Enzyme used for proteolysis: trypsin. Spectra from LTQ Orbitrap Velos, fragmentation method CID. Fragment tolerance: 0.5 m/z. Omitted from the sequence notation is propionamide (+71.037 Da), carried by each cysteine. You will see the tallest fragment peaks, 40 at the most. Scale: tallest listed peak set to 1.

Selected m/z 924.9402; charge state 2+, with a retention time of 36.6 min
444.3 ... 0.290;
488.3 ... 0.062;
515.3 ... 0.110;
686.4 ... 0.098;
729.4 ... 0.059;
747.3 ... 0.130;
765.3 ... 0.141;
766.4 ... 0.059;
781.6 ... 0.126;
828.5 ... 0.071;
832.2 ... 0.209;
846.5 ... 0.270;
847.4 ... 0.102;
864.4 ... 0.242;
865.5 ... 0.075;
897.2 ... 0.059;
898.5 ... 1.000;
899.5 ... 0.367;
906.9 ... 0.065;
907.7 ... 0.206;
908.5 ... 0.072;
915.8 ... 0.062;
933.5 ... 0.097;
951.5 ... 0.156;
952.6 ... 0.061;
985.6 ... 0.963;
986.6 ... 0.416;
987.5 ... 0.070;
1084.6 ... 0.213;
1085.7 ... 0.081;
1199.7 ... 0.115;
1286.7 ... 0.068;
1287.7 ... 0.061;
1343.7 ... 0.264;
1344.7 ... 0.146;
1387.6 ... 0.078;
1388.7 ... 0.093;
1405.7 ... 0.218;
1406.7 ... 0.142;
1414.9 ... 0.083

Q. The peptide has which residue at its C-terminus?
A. Arginine (R)

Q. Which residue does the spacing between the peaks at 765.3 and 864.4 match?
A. The two peaks differ by 99.1; this matches valine (V), residue mass 99.1.

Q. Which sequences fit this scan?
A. SVTFAGSDVSPDGNAPTAR
Match probability: 0.99
Competing matches: none

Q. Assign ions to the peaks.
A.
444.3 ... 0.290 y4;
488.3 ... 0.062 b5-H2O;
515.3 ... 0.110 y5;
686.4 ... 0.098 y7;
729.4 ... 0.059 unassigned;
747.3 ... 0.130 b8-H2O;
765.3 ... 0.141 b8;
766.4 ... 0.059 b8 13C;
781.6 ... 0.126 y16 2+;
828.5 ... 0.071 unassigned;
832.2 ... 0.209 y17 2+;
846.5 ... 0.270 b9-H2O;
847.4 ... 0.102 b9-H2O 13C;
864.4 ... 0.242 b9;
865.5 ... 0.075 b9 13C;
897.2 ... 0.059 unassigned;
898.5 ... 1.000 y9;
899.5 ... 0.367 y9 13C;
906.9 ... 0.065 unassigned;
907.7 ... 0.206 unassigned;
908.5 ... 0.072 unassigned;
915.8 ... 0.062 unassigned;
933.5 ... 0.097 b10-H2O;
951.5 ... 0.156 b10;
952.6 ... 0.061 b10 13C;
985.6 ... 0.963 y10;
986.6 ... 0.416 y10 13C;
987.5 ... 0.070 unassigned;
1084.6 ... 0.213 y11;
1085.7 ... 0.081 y11 13C;
1199.7 ... 0.115 y12;
1286.7 ... 0.068 y13;
1287.7 ... 0.061 y13 13C;
1343.7 ... 0.264 y14;
1344.7 ... 0.146 y14 13C;
1387.6 ... 0.078 b15-H2O;
1388.7 ... 0.093 b15-NH3;
1405.7 ... 0.218 b15;
1406.7 ... 0.142 b15 13C;
1414.9 ... 0.083 y15

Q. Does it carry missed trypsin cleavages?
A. Missed cleavages: none.

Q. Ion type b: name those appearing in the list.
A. b8, b9, b10 and b15.

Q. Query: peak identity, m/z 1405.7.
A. What appears at m/z 1405.7 is b15, namely the first 15 residues (SVTFAGSDVSPDGNA), charge 1+.

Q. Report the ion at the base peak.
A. Assignment for m/z 898.5: y9, i.e. the last 9 residues (PDGNAPTAR), charge 1+.